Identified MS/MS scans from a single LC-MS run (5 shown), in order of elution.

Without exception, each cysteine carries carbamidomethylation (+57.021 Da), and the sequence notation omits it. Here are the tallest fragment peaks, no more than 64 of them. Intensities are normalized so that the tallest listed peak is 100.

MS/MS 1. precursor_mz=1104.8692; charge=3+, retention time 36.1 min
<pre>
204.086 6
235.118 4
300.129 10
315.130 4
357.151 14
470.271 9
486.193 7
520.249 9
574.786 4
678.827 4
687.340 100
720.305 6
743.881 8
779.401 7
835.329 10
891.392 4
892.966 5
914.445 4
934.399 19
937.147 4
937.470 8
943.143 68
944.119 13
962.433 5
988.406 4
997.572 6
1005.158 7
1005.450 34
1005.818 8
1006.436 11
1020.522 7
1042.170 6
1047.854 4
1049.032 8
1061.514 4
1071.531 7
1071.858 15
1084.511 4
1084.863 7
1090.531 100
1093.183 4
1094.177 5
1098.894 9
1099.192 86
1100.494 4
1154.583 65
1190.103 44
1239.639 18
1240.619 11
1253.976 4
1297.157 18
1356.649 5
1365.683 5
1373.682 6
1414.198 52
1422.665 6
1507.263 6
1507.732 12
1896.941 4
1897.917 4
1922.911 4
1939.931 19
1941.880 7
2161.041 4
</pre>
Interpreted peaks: int PH = 235.118, b3 = 300.129, int QGE = 315.130, b4 = 357.151, y4 = 470.271, b5 = 486.193, int PHDVA = 520.249, y11++ = 574.786, y13-NH3++ = 678.827, y13++ = 687.340, b7 = 720.305, y14++ = 743.881, y15++ = 779.401, b8 = 835.329, y18++ = 892.966, b9 = 934.399, b10-NH3 = 988.406, y31+++ = 1005.158, y21++ = 1020.522, y22++ = 1049.032, y33+++ = 1071.531, y33+++ 13C = 1071.858, p-NH3+++ = 1099.192, y24++ = 1154.583, y25++ = 1190.103, y26++ = 1239.639, y27++ = 1297.157, y13-NH3 = 1356.649, y28++ = 1365.683, y13 = 1373.682, y29++ = 1414.198, b21-NH3 = 1922.911, b21 = 1939.931
Proposed sequence: [Carbamyl]-GAQGEPHDVAPNGPSAGGLAIPQSSSSSSRPPTR [confident, 99%]
Mods: carbamylation on the N-terminus; Protein match: Serine/threonine-protein kinase PAK 4 (PAK4, O96013); Order not shown by the fragments: A2-Q3, P11-N12, P14-A16, G17-L19, P22-Q23, S24-R30, P31-R34

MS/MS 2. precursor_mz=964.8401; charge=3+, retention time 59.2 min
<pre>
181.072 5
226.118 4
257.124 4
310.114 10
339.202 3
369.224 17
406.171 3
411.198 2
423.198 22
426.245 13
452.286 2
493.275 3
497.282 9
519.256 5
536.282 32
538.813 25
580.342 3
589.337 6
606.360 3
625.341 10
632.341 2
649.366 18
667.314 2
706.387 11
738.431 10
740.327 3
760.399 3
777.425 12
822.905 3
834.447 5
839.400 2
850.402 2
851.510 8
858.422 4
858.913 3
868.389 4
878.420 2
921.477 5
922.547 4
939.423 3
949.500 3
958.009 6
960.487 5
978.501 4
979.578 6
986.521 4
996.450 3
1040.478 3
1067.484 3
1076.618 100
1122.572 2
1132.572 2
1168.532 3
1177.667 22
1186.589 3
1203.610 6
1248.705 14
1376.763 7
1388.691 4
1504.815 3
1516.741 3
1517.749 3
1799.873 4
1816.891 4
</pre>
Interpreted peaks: b1 = 181.072, int PGA = 226.118, int QQ = 257.124, b2 = 310.114, int PGAL = 339.202, y3 = 369.224, int PGAGQ = 411.198, b3 = 423.198, y4 = 426.245, int PGALL = 452.286, y5 = 497.282, b4 = 536.282, y11++ = 538.813, int PGALLQ = 580.342, y12++ = 589.337, y6 = 625.341, b5 = 649.366, b6 = 706.387, y7 = 738.431, b7 = 777.425, b17++ = 822.905, b8 = 834.447, y8 = 851.510, b18++ = 858.422, b9 = 921.477, y9 = 922.547, y20-NH3++ = 949.500, y20++ = 958.009, b10-H2O = 960.487, b10 = 978.501, y21++ = 986.521, y11 = 1076.618, y25++ = 1122.572, b12 = 1132.572, y12 = 1177.667, b13 = 1203.610, y13 = 1248.705, y14 = 1376.763, b15 = 1388.691, y15 = 1504.815, b16 = 1516.741, b16 13C = 1517.749, b19-NH3 = 1799.873, b19 = 1816.891
Proposed sequence: [Carbamyl]-HELLLGAGSGPGAGQQQATPGALLQAGPPR [confident, 99%]
Mods: carbamylation on the N-terminus; Protein match: U5 small nuclear ribonucleoprotein 40 kDa protein (SNRNP40, Q96DI7); Order not shown by the fragments: P11-G12, G14-Q15, P20-G21, P28-R30

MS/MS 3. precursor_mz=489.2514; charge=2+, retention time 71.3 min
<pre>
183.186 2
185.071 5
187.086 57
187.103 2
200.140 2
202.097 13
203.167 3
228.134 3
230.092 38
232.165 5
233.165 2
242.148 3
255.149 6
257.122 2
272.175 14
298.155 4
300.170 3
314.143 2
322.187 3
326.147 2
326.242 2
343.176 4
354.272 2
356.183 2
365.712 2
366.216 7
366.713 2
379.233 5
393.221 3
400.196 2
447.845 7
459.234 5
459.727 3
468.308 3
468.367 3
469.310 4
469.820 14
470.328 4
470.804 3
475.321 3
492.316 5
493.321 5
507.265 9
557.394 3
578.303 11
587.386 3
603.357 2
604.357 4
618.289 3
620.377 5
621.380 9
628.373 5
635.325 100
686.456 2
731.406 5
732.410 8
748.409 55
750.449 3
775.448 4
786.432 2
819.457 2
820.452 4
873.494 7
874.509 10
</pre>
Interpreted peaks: a1 = 202.097, b1 = 230.092, int LGA = 242.148, int ANA = 257.122, int GANA = 314.143, y2 = 322.187, b2 = 343.176, y3 = 393.221, b3 = 400.196, y4 = 507.265, y5 = 578.303, y6 = 635.325, y7 = 748.409
Proposed sequence: [Carbamyl]-WLGANAFR [confident, 99%]
Mods: carbamylation on the N-terminus; Protein match: Beta-glucuronidase (GUSB, P08236); Order not shown by the fragments: F7-R8

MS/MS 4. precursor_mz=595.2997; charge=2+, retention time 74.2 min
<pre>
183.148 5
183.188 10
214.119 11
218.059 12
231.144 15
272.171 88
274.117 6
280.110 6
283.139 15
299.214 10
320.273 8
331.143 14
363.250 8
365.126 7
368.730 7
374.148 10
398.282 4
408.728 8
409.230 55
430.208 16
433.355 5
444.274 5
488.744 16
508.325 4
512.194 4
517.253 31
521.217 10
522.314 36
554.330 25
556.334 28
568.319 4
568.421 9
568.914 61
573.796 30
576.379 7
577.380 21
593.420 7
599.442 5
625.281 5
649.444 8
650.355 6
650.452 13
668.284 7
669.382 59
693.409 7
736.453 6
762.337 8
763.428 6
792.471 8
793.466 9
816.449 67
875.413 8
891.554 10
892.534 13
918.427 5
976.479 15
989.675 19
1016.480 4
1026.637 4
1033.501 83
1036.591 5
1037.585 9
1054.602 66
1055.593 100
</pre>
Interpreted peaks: b2 = 214.119, int GC = 218.059, y2 = 272.171, int GCF = 365.126, b3 = 374.148, y6++ = 408.728, y3 = 409.230, y7++ = 488.744, int GCFF = 512.194, y8++ = 517.253, b4 = 521.217, y4 = 522.314, b5 = 668.284, y5 = 669.382, y6 = 816.449, b7 = 918.427, y7 = 976.479, y8-NH3 = 1016.480, y8 = 1033.501
Proposed sequence: [Carbamyl]-IGCFFLHPR [confident, 99%]
Mods: carbamylation on the N-terminus; Protein match: E3 SUMO-protein ligase ZNF451 (ZNF451, Q9Y4E5); Order not shown by the fragments: P8-R9

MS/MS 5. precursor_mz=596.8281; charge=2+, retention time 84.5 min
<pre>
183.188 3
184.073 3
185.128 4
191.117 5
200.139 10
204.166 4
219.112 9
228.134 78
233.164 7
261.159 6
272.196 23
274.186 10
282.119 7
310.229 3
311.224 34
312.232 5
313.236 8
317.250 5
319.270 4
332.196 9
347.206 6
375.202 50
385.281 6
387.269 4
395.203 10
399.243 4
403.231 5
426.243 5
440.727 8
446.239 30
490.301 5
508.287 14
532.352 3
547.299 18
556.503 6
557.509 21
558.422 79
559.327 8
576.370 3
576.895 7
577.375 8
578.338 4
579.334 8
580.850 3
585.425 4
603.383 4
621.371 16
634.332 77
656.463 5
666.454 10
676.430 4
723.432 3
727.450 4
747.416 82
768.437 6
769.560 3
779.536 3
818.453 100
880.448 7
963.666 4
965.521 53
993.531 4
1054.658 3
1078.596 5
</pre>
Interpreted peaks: int AI = 185.128, int FA-CO = 191.117, a2 = 200.139, int FA = 219.112, b2 = 228.134, int LF-CO = 233.164, int LF = 261.159, y2 = 274.186, int LFA = 332.196, a3 = 347.206, b3 = 375.202, y3 = 387.269, b4 = 446.239, y4 = 547.299, b5 = 559.327, y5 = 634.332, y6 = 747.416, y7 = 818.453, y8 = 965.521, y9 = 1078.596
Proposed sequence: [Carbamyl]-ALFAISCLVR [confident, 99%]
Mods: carbamylation on the N-terminus; Protein match: Hsp70-binding protein 1 (HSPBP1, Q9NZL4); Order not shown by the fragments: V9-R10

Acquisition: The sample originates from Homo sapiens. Sample conditions: strain: BT-474; material: cultured breast cancer cells; extract: full proteome, hydrophilic strong anion exchange fractionation; fraction: 3. The proteins were cleaved with trypsin. How were the ions fragmented? By HCD.